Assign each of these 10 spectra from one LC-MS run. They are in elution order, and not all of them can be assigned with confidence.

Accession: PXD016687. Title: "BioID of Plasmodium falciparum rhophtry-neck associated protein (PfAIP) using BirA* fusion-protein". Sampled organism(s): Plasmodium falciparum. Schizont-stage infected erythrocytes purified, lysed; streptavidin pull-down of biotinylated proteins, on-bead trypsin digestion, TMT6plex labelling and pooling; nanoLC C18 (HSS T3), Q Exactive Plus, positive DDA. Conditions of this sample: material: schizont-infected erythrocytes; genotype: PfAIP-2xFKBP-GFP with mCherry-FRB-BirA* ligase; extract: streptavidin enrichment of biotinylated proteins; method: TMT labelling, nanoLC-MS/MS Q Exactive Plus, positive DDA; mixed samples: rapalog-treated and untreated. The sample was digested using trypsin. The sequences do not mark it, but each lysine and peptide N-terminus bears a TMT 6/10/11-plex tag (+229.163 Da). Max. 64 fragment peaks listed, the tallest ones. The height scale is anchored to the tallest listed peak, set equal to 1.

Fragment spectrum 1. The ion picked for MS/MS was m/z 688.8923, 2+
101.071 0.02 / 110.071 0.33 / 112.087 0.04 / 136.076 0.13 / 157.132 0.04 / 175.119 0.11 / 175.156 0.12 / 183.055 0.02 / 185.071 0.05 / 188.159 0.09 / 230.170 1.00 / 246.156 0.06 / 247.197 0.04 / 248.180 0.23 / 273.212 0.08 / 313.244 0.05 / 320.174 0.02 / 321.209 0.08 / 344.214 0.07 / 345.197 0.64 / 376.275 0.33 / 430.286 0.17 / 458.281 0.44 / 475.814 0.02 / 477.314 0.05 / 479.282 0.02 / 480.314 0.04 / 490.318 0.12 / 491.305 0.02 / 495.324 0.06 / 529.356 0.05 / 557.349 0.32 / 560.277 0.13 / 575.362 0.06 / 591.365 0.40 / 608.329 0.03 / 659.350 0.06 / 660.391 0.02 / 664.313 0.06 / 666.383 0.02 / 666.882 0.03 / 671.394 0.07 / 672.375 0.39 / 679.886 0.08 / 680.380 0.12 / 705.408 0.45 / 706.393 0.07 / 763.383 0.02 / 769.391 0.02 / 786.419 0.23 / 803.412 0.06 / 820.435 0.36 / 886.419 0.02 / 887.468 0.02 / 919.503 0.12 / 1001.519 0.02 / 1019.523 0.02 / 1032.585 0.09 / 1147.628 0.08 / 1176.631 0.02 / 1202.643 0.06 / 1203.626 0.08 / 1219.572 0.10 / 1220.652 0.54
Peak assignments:
| m/z | ion |
|---|---|
| 376.275 | y1 |
| 490.318 | y2 |
| 591.365 | y3 |
| 705.408 | y4 |
| 820.435 | y5 |
| 919.503 | y6 |
| 1032.585 | y7 |
| 345.197 | b1 |
| 458.281 | b2 |
| 557.349 | b3 |
| 672.375 | b4 |
| 786.419 | b5 |
| 887.468 | b6 |
| 803.412 | y5-NH3 |
| 769.391 | b5-NH3 |
| 430.286 | a2 |
| 529.356 | a3 |
| 679.886 | precursor-H2O++ |
| 680.380 | precursor-NH3++ |
| 230.170 | tag ion |
Peptide call: DIVN(+0.98)NTNK
ID confidence: moderate
Competing matches: DIVNN(+0.98)TNK, very low
The peaks do not settle the modification site.

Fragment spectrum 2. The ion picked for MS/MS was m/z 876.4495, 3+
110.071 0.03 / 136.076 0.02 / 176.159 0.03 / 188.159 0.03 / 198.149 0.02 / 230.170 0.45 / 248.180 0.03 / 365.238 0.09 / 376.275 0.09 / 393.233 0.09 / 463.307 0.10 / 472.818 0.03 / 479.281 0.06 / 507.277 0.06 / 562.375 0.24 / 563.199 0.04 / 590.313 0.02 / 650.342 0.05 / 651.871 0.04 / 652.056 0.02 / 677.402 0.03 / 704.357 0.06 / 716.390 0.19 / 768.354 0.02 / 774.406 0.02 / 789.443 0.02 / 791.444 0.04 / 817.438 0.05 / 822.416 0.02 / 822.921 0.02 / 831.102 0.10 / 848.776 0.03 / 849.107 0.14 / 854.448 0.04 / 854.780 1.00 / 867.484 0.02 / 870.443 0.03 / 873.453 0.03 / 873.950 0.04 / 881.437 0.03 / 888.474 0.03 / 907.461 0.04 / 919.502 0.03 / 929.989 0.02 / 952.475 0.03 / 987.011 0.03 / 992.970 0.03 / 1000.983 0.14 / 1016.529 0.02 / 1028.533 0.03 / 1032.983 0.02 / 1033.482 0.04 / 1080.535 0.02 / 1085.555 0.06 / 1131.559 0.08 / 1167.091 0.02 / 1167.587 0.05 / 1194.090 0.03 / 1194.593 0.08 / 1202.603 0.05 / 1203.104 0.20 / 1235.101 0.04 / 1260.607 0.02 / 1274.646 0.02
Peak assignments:
| m/z | ion |
|---|---|
| 376.275 | y1 |
| 463.307 | y2 |
| 562.375 | y3 |
| 677.402 | y4 |
| 791.444 | y5 |
| 919.502 | y6 |
| 651.871 | y9++ |
| 716.390 | y10++ |
| 873.453 | y13++ |
| 929.989 | y14++ |
| 987.011 | y15++ |
| 393.233 | b1 |
| 507.277 | b2 |
| 768.354 | b4 |
| 881.437 | b5 |
| 952.475 | b6 |
| 1080.535 | b7 |
| 1032.983 | b15++ |
| 590.313 | b3-CH4SO |
| 704.357 | b4-CH4SO |
| 817.438 | b5-CH4SO |
| 888.474 | b6-CH4SO |
| 1016.529 | b7-CH4SO |
| 1131.559 | b8-CH4SO |
| 1260.607 | b9-CH4SO |
| 365.238 | a1 |
| 479.281 | a2 |
| 854.780 | precursor-CH4SO+++ |
| 870.443 | precursor-NH3+++ |
| 136.076 | Y immonium |
| 230.170 | tag ion |
| 873.950 | y13++ M+1 |
| 1033.482 | b15++ M+1 |
Peptide call: YNM(+15.99)NIAQDEINRQNDVSK at M+1
ID confidence: very high
Mods: oxidation on M3
Calculated mass: 2625.3223 Da

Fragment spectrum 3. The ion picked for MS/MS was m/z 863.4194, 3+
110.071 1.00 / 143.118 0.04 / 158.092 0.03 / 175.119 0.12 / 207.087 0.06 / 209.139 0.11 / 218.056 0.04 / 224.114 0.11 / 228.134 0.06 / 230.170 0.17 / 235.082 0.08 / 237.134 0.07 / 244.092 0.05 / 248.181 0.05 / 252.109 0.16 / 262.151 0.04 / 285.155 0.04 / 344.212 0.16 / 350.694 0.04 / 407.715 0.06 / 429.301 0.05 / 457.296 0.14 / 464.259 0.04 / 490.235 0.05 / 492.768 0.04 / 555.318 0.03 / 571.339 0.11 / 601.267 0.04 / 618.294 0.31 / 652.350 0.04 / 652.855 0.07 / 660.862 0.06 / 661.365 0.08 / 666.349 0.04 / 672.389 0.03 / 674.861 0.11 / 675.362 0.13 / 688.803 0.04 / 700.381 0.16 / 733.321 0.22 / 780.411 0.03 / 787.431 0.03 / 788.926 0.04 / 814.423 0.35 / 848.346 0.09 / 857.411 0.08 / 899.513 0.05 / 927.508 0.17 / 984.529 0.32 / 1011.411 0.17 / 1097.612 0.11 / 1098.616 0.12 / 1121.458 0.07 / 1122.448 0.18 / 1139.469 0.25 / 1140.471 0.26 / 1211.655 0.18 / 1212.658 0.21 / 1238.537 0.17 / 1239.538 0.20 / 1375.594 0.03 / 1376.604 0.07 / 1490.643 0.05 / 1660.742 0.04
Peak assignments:
| m/z | ion |
|---|---|
| 175.119 | y1 |
| 262.151 | y2 |
| 490.235 | y4 |
| 618.294 | y5 |
| 733.321 | y6 |
| 848.346 | y7 |
| 1011.411 | y8 |
| 1139.469 | y9 |
| 1238.537 | y10 |
| 1375.594 | y11 |
| 1660.742 | y14 |
| 344.212 | b1 |
| 457.296 | b2 |
| 571.339 | b3 |
| 700.381 | b4 |
| 814.423 | b5 |
| 927.508 | b6 |
| 984.529 | b7 |
| 1097.612 | b8 |
| 158.092 | y1-NH3 |
| 601.267 | y5-NH3 |
| 1121.458 | y9-H2O |
| 1122.448 | y9-NH3 |
| 666.349 | b10-H2O++ |
| 429.301 | a2 |
| 672.389 | a4 |
| 899.513 | a6 |
| 857.411 | precursor-NH3+++ |
| 209.139 | internal-HV-CO |
| 228.134 | internal-IN |
| 237.134 | internal-HV |
| 244.092 | internal-NE |
| 285.155 | internal-NIG |
| 110.071 | H immonium |
| 230.170 | tag ion |
| 1098.616 | b8 M+1 |
| 1140.471 | y9 M+1 |
| 1239.538 | y10 M+1 |
| 1376.604 | y11 M+1 |
Peptide call: NINENIGIN(+0.98)HVQYDDQNNSR at M+1
ID confidence: moderate
Competing matches: NINENIGINHVQYDDQNNSR at M+2, very low
The extra dalton could be deamidation or an isotope peak.

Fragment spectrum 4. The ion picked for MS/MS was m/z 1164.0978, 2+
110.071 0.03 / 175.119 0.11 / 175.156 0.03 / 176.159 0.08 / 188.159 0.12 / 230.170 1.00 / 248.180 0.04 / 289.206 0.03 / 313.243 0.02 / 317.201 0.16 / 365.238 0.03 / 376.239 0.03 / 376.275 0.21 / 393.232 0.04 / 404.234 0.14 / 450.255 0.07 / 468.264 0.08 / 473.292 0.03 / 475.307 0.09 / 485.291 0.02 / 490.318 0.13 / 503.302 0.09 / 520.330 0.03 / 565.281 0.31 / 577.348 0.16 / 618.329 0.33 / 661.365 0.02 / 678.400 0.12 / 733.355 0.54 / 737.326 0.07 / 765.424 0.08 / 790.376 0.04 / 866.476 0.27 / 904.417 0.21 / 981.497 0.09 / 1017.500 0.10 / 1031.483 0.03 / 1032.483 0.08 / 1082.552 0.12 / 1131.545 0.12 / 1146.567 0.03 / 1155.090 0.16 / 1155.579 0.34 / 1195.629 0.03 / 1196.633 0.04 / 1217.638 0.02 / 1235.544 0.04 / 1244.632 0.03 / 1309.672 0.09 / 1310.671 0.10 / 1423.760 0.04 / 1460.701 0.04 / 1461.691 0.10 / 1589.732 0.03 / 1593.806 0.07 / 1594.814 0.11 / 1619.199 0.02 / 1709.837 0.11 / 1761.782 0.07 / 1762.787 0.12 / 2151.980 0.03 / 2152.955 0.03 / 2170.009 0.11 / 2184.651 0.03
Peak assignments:
| m/z | ion |
|---|---|
| 376.275 | y1 |
| 490.318 | y2 |
| 577.348 | y3 |
| 678.400 | y4 |
| 765.424 | y5 |
| 866.476 | y6 |
| 981.497 | y7 |
| 1082.552 | y8 |
| 1195.629 | y9 |
| 1309.672 | y10 |
| 1593.806 | y13 |
| 317.201 | b1 |
| 404.234 | b2 |
| 503.302 | b3 |
| 618.329 | b4 |
| 733.355 | b5 |
| 790.376 | b6 |
| 904.417 | b7 |
| 1017.500 | b8 |
| 1131.545 | b9 |
| 1244.632 | b10 |
| 1460.701 | b12 |
| 473.292 | y2-NH3 |
| 661.365 | y4-NH3 |
| 485.291 | b3-H2O |
| 289.206 | a1 |
| 376.239 | a2 |
| 475.307 | a3 |
| 1155.090 | precursor-NH3++ |
| 230.170 | tag ion |
| 1196.633 | y9 M+1 |
| 1310.671 | y10 M+1 |
| 1594.814 | y13 M+1 |
Peptide call: SSVDDGNINLTDTSTSNK at M+1
ID confidence: very high
Mods: only the fixed ones
Calculated mass: 2325.1702 Da

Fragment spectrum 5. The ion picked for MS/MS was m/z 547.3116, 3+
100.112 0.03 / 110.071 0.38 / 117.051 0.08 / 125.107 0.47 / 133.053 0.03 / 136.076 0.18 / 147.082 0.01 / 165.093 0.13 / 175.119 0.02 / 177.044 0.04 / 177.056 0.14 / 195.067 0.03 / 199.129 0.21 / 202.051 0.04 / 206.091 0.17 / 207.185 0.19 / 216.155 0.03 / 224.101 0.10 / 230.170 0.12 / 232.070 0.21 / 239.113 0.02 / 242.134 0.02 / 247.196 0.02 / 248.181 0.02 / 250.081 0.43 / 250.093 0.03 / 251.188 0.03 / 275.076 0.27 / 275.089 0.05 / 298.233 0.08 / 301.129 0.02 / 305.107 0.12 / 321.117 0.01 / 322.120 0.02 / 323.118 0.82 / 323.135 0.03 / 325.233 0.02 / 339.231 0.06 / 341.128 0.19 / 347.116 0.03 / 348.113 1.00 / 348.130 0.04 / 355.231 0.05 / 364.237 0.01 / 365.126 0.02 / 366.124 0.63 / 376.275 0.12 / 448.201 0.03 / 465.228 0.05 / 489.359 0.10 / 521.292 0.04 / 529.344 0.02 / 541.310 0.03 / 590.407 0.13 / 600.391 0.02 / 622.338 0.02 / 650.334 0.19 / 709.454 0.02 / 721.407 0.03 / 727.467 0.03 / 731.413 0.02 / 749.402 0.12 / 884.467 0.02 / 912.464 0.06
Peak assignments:
| m/z | ion |
|---|---|
| 376.275 | y1 |
| 489.359 | y2 |
| 590.407 | y3 |
| 727.467 | y4 |
| 364.237 | y4++ |
| 521.292 | b3 |
| 650.334 | b4 |
| 749.402 | b5 |
| 912.464 | b6 |
| 709.454 | y4-H2O |
| 355.231 | y4-H2O++ |
| 622.338 | a4 |
| 721.407 | a5 |
| 884.467 | a6 |
| 110.071 | H immonium |
| 136.076 | Y immonium |
| 230.170 | tag ion |
Peptide call: YGAEVYHTLK at M+1
ID confidence: high
Mods: only the fixed ones
Calculated mass: 1637.9183 Da

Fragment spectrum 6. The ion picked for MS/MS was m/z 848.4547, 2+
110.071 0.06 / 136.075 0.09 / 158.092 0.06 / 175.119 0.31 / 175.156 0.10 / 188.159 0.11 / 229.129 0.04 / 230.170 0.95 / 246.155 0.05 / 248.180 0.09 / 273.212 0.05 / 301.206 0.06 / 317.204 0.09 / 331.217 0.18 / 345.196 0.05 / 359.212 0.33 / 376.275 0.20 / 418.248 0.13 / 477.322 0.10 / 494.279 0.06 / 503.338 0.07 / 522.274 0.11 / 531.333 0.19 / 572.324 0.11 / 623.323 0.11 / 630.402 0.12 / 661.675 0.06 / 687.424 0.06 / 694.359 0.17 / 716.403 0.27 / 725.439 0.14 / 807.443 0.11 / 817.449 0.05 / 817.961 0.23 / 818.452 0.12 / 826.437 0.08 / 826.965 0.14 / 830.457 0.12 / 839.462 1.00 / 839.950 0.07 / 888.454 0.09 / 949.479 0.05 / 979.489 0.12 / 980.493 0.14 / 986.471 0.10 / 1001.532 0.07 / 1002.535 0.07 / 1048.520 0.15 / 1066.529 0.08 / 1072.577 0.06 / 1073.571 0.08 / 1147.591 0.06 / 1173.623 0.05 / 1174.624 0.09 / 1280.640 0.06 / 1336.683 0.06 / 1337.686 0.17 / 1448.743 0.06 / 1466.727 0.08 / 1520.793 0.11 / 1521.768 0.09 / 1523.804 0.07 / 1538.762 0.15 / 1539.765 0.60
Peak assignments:
| m/z | ion |
|---|---|
| 175.119 | y1 |
| 246.155 | y2 |
| 716.403 | y7 |
| 888.454 | y9 |
| 1001.532 | y10 |
| 1072.577 | y11 |
| 1173.623 | y12 |
| 1336.683 | y13 |
| 359.212 | b1 |
| 522.274 | b2 |
| 623.323 | b3 |
| 694.359 | b4 |
| 807.443 | b5 |
| 979.489 | b7 |
| 1066.529 | b8 |
| 158.092 | y1-NH3 |
| 229.129 | y2-NH3 |
| 1048.520 | b8-H2O |
| 1147.591 | b9-H2O |
| 331.217 | a1 |
| 494.279 | a2 |
| 136.075 | Y immonium |
| 230.170 | tag ion |
| 980.493 | b7 M+1 |
| 1002.535 | y10 M+1 |
| 1073.571 | y11 M+1 |
| 1174.624 | y12 M+1 |
| 1337.686 | y13 M+1 |
Peptide call: EYTALGDSVNVAAR at M+1
ID confidence: very high
Mods: only the fixed ones
Calculated mass: 1693.8838 Da

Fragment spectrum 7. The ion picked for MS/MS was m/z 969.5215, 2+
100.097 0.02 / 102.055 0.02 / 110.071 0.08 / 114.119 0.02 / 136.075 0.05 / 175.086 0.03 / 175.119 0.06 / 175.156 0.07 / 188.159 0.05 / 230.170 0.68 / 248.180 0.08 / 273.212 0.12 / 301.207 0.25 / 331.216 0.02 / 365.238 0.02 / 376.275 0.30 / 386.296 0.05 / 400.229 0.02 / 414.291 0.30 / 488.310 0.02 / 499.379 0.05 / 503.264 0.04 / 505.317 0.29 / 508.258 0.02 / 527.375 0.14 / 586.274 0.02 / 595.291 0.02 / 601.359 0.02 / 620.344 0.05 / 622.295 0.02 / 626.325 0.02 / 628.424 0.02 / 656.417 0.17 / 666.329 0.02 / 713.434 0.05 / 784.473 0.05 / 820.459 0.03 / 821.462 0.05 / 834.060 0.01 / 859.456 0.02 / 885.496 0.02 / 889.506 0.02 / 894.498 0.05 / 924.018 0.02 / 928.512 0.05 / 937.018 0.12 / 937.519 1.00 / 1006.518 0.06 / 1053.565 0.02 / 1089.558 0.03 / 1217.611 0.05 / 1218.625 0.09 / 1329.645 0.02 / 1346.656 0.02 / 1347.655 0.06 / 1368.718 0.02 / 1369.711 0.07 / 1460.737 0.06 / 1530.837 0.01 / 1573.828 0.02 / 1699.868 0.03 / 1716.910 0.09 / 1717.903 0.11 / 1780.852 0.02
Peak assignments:
| m/z | ion |
|---|---|
| 376.275 | y1 |
| 505.317 | y2 |
| 620.344 | y3 |
| 820.459 | y5 |
| 1006.518 | y7 |
| 301.207 | b1 |
| 414.291 | b2 |
| 527.375 | b3 |
| 656.417 | b4 |
| 713.434 | b5 |
| 784.473 | b6 |
| 1089.558 | y8-CH4SO |
| 1217.611 | y10-CH4SO |
| 1346.656 | y11-CH4SO |
| 1368.718 | b12-CH4SO |
| 273.212 | a1 |
| 386.296 | a2 |
| 499.379 | a3 |
| 628.424 | a4 |
| 937.018 | precursor-CH4SO++ |
| 102.055 | E immonium |
| 230.170 | tag ion |
| 821.462 | y5 M+1 |
| 937.519 | precursor-CH4SO++ M+1 |
| 1347.655 | y11-CH4SO M+1 |
| 1369.711 | b12-CH4SO M+1 |
Peptide call: ALIEGAM(+15.99)GESIDEK at M+1
ID confidence: very high
Mods: oxidation on M7
Calculated mass: 1936.0229 Da

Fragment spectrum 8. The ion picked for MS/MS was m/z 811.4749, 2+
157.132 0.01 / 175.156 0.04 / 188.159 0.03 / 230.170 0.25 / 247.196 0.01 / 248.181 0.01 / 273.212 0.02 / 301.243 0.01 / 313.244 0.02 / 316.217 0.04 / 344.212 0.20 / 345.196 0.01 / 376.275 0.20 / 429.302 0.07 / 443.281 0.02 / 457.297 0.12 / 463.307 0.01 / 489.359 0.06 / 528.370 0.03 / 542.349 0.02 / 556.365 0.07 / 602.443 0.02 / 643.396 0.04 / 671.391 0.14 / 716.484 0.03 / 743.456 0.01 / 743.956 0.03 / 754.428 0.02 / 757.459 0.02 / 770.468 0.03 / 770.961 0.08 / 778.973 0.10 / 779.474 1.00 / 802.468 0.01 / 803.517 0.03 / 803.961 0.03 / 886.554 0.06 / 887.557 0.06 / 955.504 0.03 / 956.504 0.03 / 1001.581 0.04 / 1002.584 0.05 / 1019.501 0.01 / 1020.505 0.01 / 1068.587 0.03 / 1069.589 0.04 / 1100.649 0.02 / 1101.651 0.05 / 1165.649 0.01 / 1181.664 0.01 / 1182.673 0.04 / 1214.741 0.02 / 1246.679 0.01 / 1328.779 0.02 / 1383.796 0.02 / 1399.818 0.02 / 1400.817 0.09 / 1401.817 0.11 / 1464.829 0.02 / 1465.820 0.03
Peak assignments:
| m/z | ion |
|---|---|
| 376.275 | y1 |
| 489.359 | y2 |
| 602.443 | y3 |
| 716.484 | y4 |
| 803.517 | y5 |
| 344.212 | b1 |
| 457.297 | b2 |
| 556.365 | b3 |
| 671.391 | b4 |
| 1019.501 | b7 |
| 886.554 | y6-CH4SO |
| 1001.581 | y7-CH4SO |
| 1100.649 | y8-CH4SO |
| 754.428 | b5-CH4SO |
| 955.504 | b7-CH4SO |
| 1068.587 | b8-CH4SO |
| 1181.664 | b9-CH4SO |
| 316.217 | a1 |
| 429.302 | a2 |
| 528.370 | a3 |
| 643.396 | a4 |
| 778.973 | precursor-CH4SO++ |
| 230.170 | tag ion |
| 779.474 | precursor-CH4SO++ M+1 |
| 887.557 | y6-CH4SO M+1 |
| 956.504 | b7-CH4SO M+1 |
| 1002.584 | y7-CH4SO M+1 |
| 1020.505 | b7 M+1 |
| 1069.589 | b8-CH4SO M+1 |
| 1101.651 | y8-CH4SO M+1 |
| 1182.673 | b9-CH4SO M+1 |
Peptide call: NIVDM(+15.99)SNLIK at M+1
ID confidence: very high
Mods: oxidation on M5
Calculated mass: 1619.9322 Da

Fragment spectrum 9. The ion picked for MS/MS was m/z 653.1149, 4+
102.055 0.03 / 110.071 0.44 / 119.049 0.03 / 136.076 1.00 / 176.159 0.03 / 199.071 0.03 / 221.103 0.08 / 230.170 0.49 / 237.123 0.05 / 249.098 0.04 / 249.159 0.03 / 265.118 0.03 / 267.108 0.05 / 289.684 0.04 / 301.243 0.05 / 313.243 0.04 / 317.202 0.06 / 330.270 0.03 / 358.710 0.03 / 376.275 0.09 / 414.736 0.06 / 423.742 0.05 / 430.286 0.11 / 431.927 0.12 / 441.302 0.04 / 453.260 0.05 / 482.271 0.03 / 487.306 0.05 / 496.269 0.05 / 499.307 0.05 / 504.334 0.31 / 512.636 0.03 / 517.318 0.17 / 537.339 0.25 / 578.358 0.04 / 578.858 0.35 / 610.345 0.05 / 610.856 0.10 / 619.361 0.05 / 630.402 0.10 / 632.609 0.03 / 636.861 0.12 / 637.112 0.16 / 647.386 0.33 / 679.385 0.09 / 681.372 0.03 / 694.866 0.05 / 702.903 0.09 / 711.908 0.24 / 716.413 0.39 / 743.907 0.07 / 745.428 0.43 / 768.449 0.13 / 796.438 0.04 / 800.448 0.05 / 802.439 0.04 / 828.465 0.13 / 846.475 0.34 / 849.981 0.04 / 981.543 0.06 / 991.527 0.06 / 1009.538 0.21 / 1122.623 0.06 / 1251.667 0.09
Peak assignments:
| m/z | ion |
|---|---|
| 376.275 | y1 |
| 504.334 | y2 |
| 619.361 | y3 |
| 716.413 | y4 |
| 358.710 | y4++ |
| 537.339 | y5++ |
| 610.856 | y6++ |
| 679.385 | y7++ |
| 453.260 | y7+++ |
| 743.907 | y8++ |
| 496.269 | y8+++ |
| 800.448 | y9++ |
| 317.202 | b1 |
| 430.286 | b2 |
| 517.318 | b3 |
| 630.402 | b4 |
| 745.428 | b5 |
| 846.475 | b6 |
| 1009.538 | b7 |
| 1122.623 | b8 |
| 1251.667 | b9 |
| 694.866 | b10++ |
| 487.306 | y2-NH3 |
| 578.858 | y6-CH4SO++ |
| 647.386 | y7-CH4SO++ |
| 711.908 | y8-CH4SO++ |
| 768.449 | y9-CH4SO++ |
| 499.307 | b3-H2O |
| 828.465 | b6-H2O |
| 991.527 | b7-H2O |
| 981.543 | a7 |
| 636.861 | precursor-CH4SO++++ |
| 237.123 | internal-TY-CO |
| 249.098 | internal-EH-H2O |
| 265.118 | internal-TY |
| 267.108 | internal-EH |
| 102.055 | E immonium |
| 110.071 | H immonium |
| 136.076 | Y immonium |
| 230.170 | tag ion |
| 637.112 | precursor-CH4SO++++ M+1 |
Peptide call: SISLDTYIEHM(+15.99)KPDQK at M+1
ID confidence: very high
Mods: oxidation on M11
Calculated mass: 2607.4187 Da

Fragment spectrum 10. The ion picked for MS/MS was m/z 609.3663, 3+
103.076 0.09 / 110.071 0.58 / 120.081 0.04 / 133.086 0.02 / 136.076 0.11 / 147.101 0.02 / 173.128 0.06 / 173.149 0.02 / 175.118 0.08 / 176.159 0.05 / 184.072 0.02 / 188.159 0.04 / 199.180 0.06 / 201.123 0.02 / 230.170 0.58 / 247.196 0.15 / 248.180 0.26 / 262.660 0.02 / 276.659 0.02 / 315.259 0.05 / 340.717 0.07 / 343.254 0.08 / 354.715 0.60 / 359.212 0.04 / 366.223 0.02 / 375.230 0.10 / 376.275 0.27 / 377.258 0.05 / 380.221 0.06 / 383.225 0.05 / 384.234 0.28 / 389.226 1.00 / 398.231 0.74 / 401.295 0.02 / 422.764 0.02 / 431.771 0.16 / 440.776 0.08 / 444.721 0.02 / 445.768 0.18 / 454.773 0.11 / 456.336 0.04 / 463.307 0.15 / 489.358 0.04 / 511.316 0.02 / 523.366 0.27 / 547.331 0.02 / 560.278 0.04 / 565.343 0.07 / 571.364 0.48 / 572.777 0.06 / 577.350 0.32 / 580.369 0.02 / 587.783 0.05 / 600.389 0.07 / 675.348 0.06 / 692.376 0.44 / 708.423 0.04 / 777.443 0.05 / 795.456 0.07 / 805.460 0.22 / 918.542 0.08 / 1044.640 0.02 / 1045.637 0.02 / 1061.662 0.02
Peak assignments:
| m/z | ion |
|---|---|
| 376.275 | y1 |
| 463.307 | y2 |
| 577.350 | y3 |
| 692.376 | y4 |
| 805.460 | y5 |
| 918.542 | y6 |
| 343.254 | b1 |
| 456.336 | b2 |
| 571.364 | b3 |
| 708.423 | b4 |
| 354.715 | b4++ |
| 795.456 | b5 |
| 398.231 | b5++ |
| 454.773 | b6++ |
| 511.316 | b7++ |
| 675.348 | y4-NH3 |
| 777.443 | b5-H2O |
| 389.226 | b5-H2O++ |
| 445.768 | b6-H2O++ |
| 315.259 | a1 |
| 173.128 | internal-SI-CO |
| 201.123 | internal-SI |
| 110.071 | H immonium |
| 230.170 | tag ion |
Peptide call: IIDHSIIIN(+0.98)NSK
ID confidence: very high
Mods: deamidation on N9
Calculated mass: 1825.0715 Da
Mass error: +3.1 ppm